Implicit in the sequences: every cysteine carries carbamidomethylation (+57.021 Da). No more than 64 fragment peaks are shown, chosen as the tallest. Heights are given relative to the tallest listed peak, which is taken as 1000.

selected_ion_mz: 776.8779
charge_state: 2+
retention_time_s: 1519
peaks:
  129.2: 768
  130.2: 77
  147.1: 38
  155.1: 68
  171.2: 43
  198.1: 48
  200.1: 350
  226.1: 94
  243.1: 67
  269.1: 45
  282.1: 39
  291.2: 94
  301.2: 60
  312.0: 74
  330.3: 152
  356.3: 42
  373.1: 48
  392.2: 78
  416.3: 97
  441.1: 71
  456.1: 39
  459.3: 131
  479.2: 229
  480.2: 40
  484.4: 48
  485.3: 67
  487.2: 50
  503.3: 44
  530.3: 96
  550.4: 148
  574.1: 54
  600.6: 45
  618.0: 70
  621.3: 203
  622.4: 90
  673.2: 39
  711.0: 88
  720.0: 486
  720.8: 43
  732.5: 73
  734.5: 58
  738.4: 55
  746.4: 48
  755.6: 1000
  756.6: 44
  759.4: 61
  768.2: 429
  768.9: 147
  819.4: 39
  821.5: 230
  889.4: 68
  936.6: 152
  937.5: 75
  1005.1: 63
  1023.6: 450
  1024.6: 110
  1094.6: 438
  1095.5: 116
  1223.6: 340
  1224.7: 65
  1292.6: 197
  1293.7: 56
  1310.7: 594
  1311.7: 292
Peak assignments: 129.2 [y1-H2O]; 1310.7 [y14]; 720.0 [y15++]; 1023.6 [y11]; 1094.6 [y12]; 768.2 [prec-H2O++]; 1223.6 [y13]; 1311.7 [y14 isotope]; 821.5 [y9]; 479.2 [y5]; 621.3 [y7]; 1292.6 [y14-H2O]; 330.3 [b3]; 936.6 [y10]; 550.4 [y6]; 459.3 [b4]; 1095.5 [y12 isotope]; 1024.6 [y11 isotope]; 530.3 [b5]; 226.1 [b2-NH3]; 291.2 [y3]; 622.4 [y7 isotope]; 711.0 [y15-H2O++]; 392.2 [y4]; 937.5 [y10 isotope]; 732.5 [b7]; 441.1 [b4-H2O]; 243.1 [b2]; 1224.7 [y13 isotope]; 734.5 [y8]; 480.2 [y5 isotope]; 819.4 [b8]; 147.1 [y1]
Best candidate: [Carbamyl]-AKSEASDSIAASTGSK [70%] or AK[Carbamyl]SEASDSIAASTGSK [15%]
Positional isomers that this scan does not fully resolve.

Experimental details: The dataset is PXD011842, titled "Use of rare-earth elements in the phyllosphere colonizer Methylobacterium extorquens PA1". Biological source: Methylorubrum extorquens PA1. Recorded for this sample: strain: PA1; material: bacterial cells; setting: in planta (Arabidopsis thaliana phyllosphere). Peptides were produced with trypsin as the protease. The peptide ions were fragmented by HCD; the mass spectrometer was Orbitrap Fusion. Fragments were measured at unit resolution, so match them within 0.5 m/z.